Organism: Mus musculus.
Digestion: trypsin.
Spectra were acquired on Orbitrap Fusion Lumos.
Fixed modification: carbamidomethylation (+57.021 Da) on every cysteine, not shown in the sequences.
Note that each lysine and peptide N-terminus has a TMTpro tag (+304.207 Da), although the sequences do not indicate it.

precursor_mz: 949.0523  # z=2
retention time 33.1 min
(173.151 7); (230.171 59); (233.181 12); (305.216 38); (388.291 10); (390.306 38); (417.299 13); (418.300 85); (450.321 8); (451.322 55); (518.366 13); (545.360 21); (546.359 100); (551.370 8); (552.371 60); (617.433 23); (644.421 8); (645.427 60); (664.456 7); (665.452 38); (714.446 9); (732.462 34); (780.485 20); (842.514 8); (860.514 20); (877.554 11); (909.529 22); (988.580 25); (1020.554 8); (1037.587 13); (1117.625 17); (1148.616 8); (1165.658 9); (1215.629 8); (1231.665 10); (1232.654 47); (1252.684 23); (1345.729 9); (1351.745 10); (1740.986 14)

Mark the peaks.
305.216 -> cleaved tag, 390.306 -> a1, 418.300 -> b1, 451.322 -> y1, 518.366 -> a2, 546.359 -> b2, 552.371 -> y2, 617.433 -> a3, 645.427 -> b3, 665.452 -> y3, 714.446 -> b4-H2O, 732.462 -> b4, 780.485 -> y4, 842.514 -> b5-H2O, 860.514 -> b5, 909.529 -> y5, 988.580 -> b6, 1020.554 -> y6-NH3, 1037.587 -> y6, 1117.625 -> b7, 1148.616 -> y7-NH3, 1165.658 -> y7, 1215.629 -> b8-NH3, 1232.654 -> b8, 1252.684 -> y8, 1345.729 -> b9, 1351.745 -> y9

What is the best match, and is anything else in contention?
LQVSQQEDITK
Chance of being right: 0.99
Competing matches: none close

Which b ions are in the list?
b1, b2, b3, b4, b5, b6, b7, b8 and b9.

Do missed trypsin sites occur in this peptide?
None.